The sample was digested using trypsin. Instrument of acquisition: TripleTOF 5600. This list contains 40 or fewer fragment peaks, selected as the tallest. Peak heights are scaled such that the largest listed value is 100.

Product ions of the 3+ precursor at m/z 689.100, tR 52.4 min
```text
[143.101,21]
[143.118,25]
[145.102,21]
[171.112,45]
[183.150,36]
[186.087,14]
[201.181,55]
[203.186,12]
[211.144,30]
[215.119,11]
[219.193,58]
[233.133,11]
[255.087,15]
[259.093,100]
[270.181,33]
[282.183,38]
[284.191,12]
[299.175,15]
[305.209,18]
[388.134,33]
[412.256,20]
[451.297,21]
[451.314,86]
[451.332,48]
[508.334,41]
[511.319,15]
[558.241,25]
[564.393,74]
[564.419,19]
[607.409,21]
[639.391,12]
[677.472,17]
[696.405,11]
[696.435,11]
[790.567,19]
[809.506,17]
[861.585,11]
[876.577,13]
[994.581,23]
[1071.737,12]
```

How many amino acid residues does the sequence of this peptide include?
19 residues long.

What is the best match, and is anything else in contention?
  VAVLGAAGGIGQPLALLIK[+304.2054]: very strong

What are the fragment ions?
mz,ion
451.31,y1+
564.39,y2+
790.57,y4+
1071.74,y7+
171.11,b2+
270.18,b3+
511.32,b6+
639.39,b8+
696.41,b9+
994.58,b12+
143.12,a2+
186.09,AGG internal

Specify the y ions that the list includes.
y1, y2, y4 and y7.